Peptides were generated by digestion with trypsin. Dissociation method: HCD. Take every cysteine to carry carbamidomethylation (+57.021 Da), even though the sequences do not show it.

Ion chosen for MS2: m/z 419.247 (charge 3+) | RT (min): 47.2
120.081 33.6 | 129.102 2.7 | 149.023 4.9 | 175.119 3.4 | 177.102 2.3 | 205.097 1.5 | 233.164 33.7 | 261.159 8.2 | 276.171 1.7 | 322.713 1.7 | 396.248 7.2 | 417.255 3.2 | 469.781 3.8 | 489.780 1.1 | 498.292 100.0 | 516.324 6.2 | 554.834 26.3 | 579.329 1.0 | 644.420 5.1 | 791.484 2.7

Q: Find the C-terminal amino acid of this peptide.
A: R = arginine.

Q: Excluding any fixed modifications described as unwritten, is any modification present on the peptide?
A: Nope.

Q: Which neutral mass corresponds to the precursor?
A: First m/z − 1.00728, then × 3: 1254.719 Da.

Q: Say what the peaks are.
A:
175.119  y1 +R
417.255  y3 +NK
516.324  y4 +V
644.420  y5 +K
322.713  y5^2
791.484  y6 +F
396.248  y6^2
469.781  y7^2 +F
498.292  y8^2 +G
554.834  y9^2 +L
261.159  b2 +FL
489.780  y8-17^2
233.164  a2
177.102  internal GF-28
205.097  internal GF
276.171  internal FK
120.081  F immonium

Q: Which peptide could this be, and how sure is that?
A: FLGFFKVNKR
Certainty: 99%